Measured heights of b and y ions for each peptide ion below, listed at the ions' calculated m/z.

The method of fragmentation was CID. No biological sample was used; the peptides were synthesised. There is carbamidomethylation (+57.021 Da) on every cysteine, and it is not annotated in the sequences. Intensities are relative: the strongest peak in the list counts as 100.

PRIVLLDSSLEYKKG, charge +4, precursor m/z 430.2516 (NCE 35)
1. 204.1343; 2 y2
2. 233.6604; 8 b4²⁺
3. 248.1499; 4 y4²⁺
4. 254.1611; 4 b2
5. 290.2025; 15 b5²⁺
6. 312.6712; 1 y5²⁺
7. 332.2292; 1 y3
8. 342.8416; 4 y9³⁺
9. 346.7445; 18 b6²⁺
10. 367.2452; 7 b3
11. 369.2133; 2 y6²⁺
12. 380.5363; 33 y10³⁺
13. 404.2580; 14 b7²⁺
14. 412.7292; 11 y7²⁺
15. 418.2310; 12 y11³⁺
16. 447.7740; 3 b8²⁺
17. 456.2453; 26 y8²⁺
18. 466.3136; 37 b4
19. 495.2926; 5 y4
20. 505.6241; 7 b13³⁺
21. 513.7587; 100 y9²⁺
22. 540.9822; 2 y14³⁺
23. 570.3008; 65 y10²⁺
24. 579.3977; 44 b5
25. 612.3533; 2 b11²⁺
26. 624.3351; 3 y5
27. 626.8428; 16 y11²⁺
28. 692.4818; 3 b6

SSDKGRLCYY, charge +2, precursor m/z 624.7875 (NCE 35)
1. 182.0812; 2 y1
2. 290.0983; 3 b3
3. 345.1445; 26 y2
4. 372.7036; 1 b7²⁺
5. 418.1932; 3 b4
6. 452.7189; 19 b8²⁺
7. 475.2147; 6 b5
8. 480.2420; 77 y7²⁺
9. 505.1751; 14 y3
10. 534.2505; 100 b9²⁺
11. 537.7555; 51 y8²⁺
12. 581.2715; 20 y9²⁺
13. 631.3158; 8 b6
14. 744.3999; 21 b7
15. 774.3604; 8 y5
16. 831.3818; 91 y6
17. 904.4305; 13 b8
18. 959.4767; 13 y7
19. 1067.4939; 7 b9
20. 1074.5037; 10 y8

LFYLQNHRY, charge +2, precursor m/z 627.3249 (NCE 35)
1. 261.1598; 25 b2
2. 338.1823; 16 y2
3. 359.1750; 3 y5²⁺
4. 415.7170; 17 y6²⁺
5. 424.2231; 31 b3
6. 475.2412; 19 y3
7. 497.2487; 100 y7²⁺
8. 536.7880; 40 b8²⁺
9. 537.3071; 23 b4
10. 570.7829; 39 y8²⁺
11. 589.2841; 43 y4
12. 665.3657; 3 b5
13. 717.3427; 57 y5
14. 779.4086; 2 b6
15. 830.4268; 41 y6
16. 916.4676; 8 b7
17. 993.4901; 38 y7

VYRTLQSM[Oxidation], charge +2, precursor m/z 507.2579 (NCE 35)
1. 166.0532; 9 y1
2. 253.0853; 47 y2
3. 263.1390; 6 b2
4. 381.1439; 17 y3
5. 419.2401; 33 b3
6. 424.7349; 3 b7²⁺
7. 457.7237; 8 y7²⁺
8. 494.2279; 5 y4
9. 520.2878; 3 b4
10. 595.2756; 20 y5
11. 633.3719; 35 b5
12. 751.3767; 38 y6
13. 761.4304; 100 b6
14. 848.4625; 28 b7
15. 914.4400; 3 y7

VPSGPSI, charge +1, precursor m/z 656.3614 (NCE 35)
1. 197.1284; 2 b2
2. 219.1339; 2 y2
3. 284.1605; 5 b3
4. 316.1867; 28 y3
5. 341.1819; 10 b4
6. 373.2082; 14 y4
7. 438.2347; 3 b5
8. 460.2402; 9 y5
9. 525.2667; 14 b6
10. 557.2930; 100 y6

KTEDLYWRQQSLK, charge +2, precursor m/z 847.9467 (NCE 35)
1. 260.1969; 2 y2
2. 347.2289; 4 y3
3. 359.1925; 2 b3
4. 380.2272; 2 y6²⁺
5. 473.2669; 2 y7²⁺
6. 474.2195; 16 b4
7. 475.2875; 5 y4
8. 587.3035; 8 b5
9. 603.3461; 4 y5
10. 610.8066; 2 b9²⁺
11. 611.3406; 5 y9²⁺
12. 668.8541; 10 y10²⁺
13. 674.8359; 9 b10²⁺
14. 718.3519; 13 b11²⁺
15. 733.3754; 15 y11²⁺
16. 750.3668; 7 b6
17. 759.4471; 63 y6
18. 774.8939; 38 b12²⁺
19. 783.8992; 100 y12²⁺
20. 936.4462; 5 b7
21. 945.5265; 18 y7
22. 1092.5472; 11 b8
23. 1108.5898; 14 y8
24. 1220.6058; 5 b9
25. 1221.6738; 36 y9
26. 1336.7008; 7 y10
27. 1348.6644; 7 b10
28. 1435.6964; 1 b11
29. 1465.7434; 2 y11
30. 1548.7805; 3 b12
31. 1566.7911; 2 y12

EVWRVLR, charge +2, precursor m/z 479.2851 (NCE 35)
1. 175.1190; 30 y1
2. 229.1183; 5 b2
3. 288.2030; 12 y2
4. 365.2296; 12 y5²⁺
5. 387.2714; 23 y3
6. 415.1976; 100 b3
7. 571.2987; 7 b4
8. 670.3671; 12 b5
9. 729.4518; 2 y5
10. 783.4512; 51 b6

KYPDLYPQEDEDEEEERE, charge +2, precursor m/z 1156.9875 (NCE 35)
1. 433.2041; 3 y3
2. 504.2453; 5 b4
3. 562.2467; 3 y4
4. 617.3293; 2 b5
5. 654.7391; 1 y10²⁺
6. 691.2893; 4 y5
7. 767.2948; 6 y12²⁺
8. 780.3926; 11 b6
9. 820.3319; 16 y6
10. 848.8265; 3 y13²⁺
11. 935.3589; 5 y7
12. 1005.5040; 1 b8
13. 1011.4083; 33 y16²⁺
14. 1064.4015; 15 y8
15. 1083.4609; 2 b17²⁺
16. 1092.9401; 27 y17²⁺
17. 1134.5466; 3 b9
18. 1179.4283; 8 y9
19. 1249.5735; 9 b10
20. 1308.4709; 4 y10
21. 1378.6161; 2 b11
22. 1436.5295; 2 y11
23. 1493.6431; 10 b12
24. 1533.5823; 100 y12
25. 1622.6857; 2 b13
26. 1696.6456; 16 y13
27. 1751.7283; 1 b14
28. 1809.7297; 14 y14
29. 1880.7709; 2 b15

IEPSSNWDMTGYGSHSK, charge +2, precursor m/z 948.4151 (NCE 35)
1. 515.2573; 2 y5
2. 735.3420; 5 y7
3. 778.8254; 1 y14²⁺
4. 827.3517; 100 y15²⁺
5. 836.3897; 3 y8
6. 891.8730; 2 y16²⁺
7. 929.4000; 1 b8
8. 967.4302; 5 y9
9. 1082.4572; 5 y10
10. 1268.5365; 3 y11
11. 1382.5793; 2 y12
12. 1469.6115; 1 y13
13. 1653.6962; 2 y15

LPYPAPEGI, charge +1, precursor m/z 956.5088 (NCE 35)
1. 374.2074; 2 b3
2. 415.2187; 66 y4
3. 471.2602; 2 b4
4. 486.2558; 5 y5
5. 542.2973; 27 b5
6. 583.3086; 100 y6
7. 746.3719; 40 y7
8. 768.3926; 17 b7
9. 825.4141; 7 b8
10. 843.4247; 18 y8

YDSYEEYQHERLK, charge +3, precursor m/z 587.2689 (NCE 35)
1. 279.0975; 12 b2
2. 366.1296; 2 b3
3. 416.2980; 2 y3
4. 487.2643; 4 y7²⁺
5. 545.3406; 1 y4
6. 551.7856; 4 y8²⁺
7. 616.3069; 20 y9²⁺
8. 697.8386; 15 y10²⁺
9. 741.3546; 100 y11²⁺
10. 798.8681; 28 y12²⁺
11. 807.3470; 2 b12²⁺

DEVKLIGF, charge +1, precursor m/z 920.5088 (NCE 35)
1. 344.1452; 9 b3
2. 472.2402; 10 b4
3. 577.3708; 9 y5
4. 585.3243; 46 b5
5. 676.4392; 12 y6
6. 698.4083; 100 b6
7. 755.4298; 23 b7
8. 805.4818; 5 y7

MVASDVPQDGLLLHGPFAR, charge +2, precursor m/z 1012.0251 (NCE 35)
1. 302.1533; 1 b3
2. 490.2773; 7 y4
3. 504.2122; 6 b5
4. 512.3085; 1 y9²⁺
5. 540.8193; 10 y10²⁺
6. 547.2987; 30 y5
7. 598.3328; 2 y11²⁺
8. 603.2807; 15 b6
9. 662.3621; 3 y12²⁺
10. 684.3576; 30 y6
11. 700.3334; 2 b7
12. 710.8884; 31 y13²⁺
13. 760.4226; 30 y14²⁺
14. 797.4417; 20 y7
15. 817.9361; 3 y15²⁺
16. 828.3920; 1 b8
17. 861.4521; 10 y16²⁺
18. 889.4507; 4 b17²⁺
19. 896.9706; 17 y17²⁺
20. 910.5258; 14 y8
21. 924.9693; 4 b18²⁺
22. 943.4189; 11 b9
23. 946.5049; 6 y18²⁺
24. 1023.6098; 3 y9
25. 1080.6312; 59 y10
26. 1113.5245; 3 b11
27. 1195.6582; 8 y11
28. 1226.6085; 4 b12
29. 1323.7168; 5 y12
30. 1339.6926; 5 b13
31. 1420.7695; 100 y13
32. 1476.7516; 26 b14
33. 1519.8380; 6 y14
34. 1533.7729; 5 b15
35. 1634.8649; 1 y15
36. 1721.8970; 2 y16
37. 1848.9313; 3 b18

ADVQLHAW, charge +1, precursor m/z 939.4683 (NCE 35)
1. 413.1932; 14 y3
2. 414.1983; 1 b4
3. 526.2772; 4 y4
4. 527.2824; 6 b5
5. 654.3358; 2 y5
6. 664.3413; 45 b6
7. 735.3784; 100 b7
8. 753.4042; 31 y6
9. 868.4312; 1 y7